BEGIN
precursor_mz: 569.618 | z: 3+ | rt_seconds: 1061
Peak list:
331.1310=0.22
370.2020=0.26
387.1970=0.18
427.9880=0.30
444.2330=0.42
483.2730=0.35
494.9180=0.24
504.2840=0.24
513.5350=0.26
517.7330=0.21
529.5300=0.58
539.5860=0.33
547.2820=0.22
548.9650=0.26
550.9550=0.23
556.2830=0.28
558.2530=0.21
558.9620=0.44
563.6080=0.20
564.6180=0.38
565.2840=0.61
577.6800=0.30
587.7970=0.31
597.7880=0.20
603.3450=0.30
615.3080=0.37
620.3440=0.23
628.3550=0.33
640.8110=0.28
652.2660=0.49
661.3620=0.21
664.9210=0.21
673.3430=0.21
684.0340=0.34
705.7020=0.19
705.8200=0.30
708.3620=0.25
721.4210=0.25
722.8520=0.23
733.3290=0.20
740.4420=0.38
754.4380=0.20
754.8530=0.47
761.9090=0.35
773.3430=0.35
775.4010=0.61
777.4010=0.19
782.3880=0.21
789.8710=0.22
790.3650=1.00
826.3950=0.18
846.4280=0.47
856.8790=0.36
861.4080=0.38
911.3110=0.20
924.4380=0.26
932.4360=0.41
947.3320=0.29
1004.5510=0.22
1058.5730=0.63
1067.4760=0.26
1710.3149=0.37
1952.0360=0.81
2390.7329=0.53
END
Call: KAVESLM(ox)AANEEKDR
Reliability: 0.90
Chemical formula: C69H119N21O27S
Protein: Liprin-beta-1 (PPFIBP1, Q86W92)
Protein positions: 310-324
Measured neutral mass: 1705.832 Da
Annotation: 790.3650: y6, 775.4010: b7, 846.4280: b8, 932.4360: y8, 861.4080: y7, 773.3430: y6-NH3, 628.3550: b6, 789.8710: y14 2+, 547.2820: y4, 563.6080: precursor-H2O 3+

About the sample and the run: Source species: Homo sapiens. Conditions of this sample: material: esophageal biopsy. Peptides were generated by digestion with trypsin. What were the spectra measured on? timsTOF Pro 2.